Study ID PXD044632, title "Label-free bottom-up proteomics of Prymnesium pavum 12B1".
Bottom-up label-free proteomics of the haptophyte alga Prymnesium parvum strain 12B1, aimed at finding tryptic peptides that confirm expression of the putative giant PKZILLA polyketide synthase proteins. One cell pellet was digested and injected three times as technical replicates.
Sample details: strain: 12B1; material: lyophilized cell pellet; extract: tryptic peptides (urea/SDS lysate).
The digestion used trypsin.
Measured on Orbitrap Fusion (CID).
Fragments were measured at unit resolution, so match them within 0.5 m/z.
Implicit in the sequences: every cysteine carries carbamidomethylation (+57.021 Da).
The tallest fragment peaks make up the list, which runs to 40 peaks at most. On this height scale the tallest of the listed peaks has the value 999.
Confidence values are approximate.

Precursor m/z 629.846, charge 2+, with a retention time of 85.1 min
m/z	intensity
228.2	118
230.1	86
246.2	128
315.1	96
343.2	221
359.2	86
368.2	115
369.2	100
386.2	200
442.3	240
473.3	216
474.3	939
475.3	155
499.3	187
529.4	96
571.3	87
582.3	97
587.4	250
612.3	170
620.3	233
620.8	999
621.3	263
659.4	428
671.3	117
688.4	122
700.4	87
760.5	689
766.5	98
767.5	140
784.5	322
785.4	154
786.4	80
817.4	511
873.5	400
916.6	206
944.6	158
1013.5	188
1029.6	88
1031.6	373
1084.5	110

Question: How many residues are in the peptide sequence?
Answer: It has 11 residues.

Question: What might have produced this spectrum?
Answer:
1) INSALTWNLAR (prob. 99%)

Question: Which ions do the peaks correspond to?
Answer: 246.2: y2; 359.2: y3; 473.3: y4; 659.4: y5; 760.5: y6; 873.5: y7; 944.6: y8; 1031.6: y9; 228.2: b2; 315.1: b3; 386.2: b4; 499.3: b5; 1013.5: b9; 1084.5: b10; 368.2: b4-H2O; 582.3: b6-H2O; 620.8: precursor-H2O++

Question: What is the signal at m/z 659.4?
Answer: The ion at m/z 659.4 is y5, corresponding to the last 5 residues (WNLAR), charge 1+.

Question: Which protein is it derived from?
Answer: Uncharacterized protein (AB1Y20_016082, A0AB34JYJ4), residues 229 to 239.

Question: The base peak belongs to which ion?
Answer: What appears at m/z 620.8 is precursor-H2O++, namely the whole peptide after loss of water.